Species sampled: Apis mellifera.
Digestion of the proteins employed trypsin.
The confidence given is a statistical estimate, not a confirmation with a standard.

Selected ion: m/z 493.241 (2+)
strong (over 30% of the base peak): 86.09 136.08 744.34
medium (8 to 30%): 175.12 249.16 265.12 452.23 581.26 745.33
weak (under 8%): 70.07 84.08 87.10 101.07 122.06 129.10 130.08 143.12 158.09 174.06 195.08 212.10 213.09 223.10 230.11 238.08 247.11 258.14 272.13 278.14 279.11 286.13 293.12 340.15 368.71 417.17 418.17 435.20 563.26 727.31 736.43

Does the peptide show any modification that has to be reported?
None to report.

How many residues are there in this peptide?
8 amino acid residues.

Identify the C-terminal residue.
Arginine (R).

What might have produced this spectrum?
AGIYEYNR
ID confidence: almost certain

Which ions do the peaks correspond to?
175.12 y1; 452.23 y3; 581.26 y4; 744.34 y5; 158.09 y1-NH3; 272.13 y2-NH3; 435.20 y3-NH3; 563.26 y4-H2O; 727.31 y5-NH3; 101.07 a2; 265.12 internal YE-CO; 293.12 internal YE; 86.09 imm. L/I; 136.08 imm. Y; 87.10 imm. L/I iso1

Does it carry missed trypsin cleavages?
No, none.

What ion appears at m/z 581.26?
m/z: 581.26 | Ion: y4 | Description: the last 4 residues (EYNR), charge 1+

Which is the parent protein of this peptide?
Malate dehydrogenase, mitochondrial (LOC726838, A0A7M7FZA4), residues 177 to 184.

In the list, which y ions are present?
y1, y3, y4 and y5.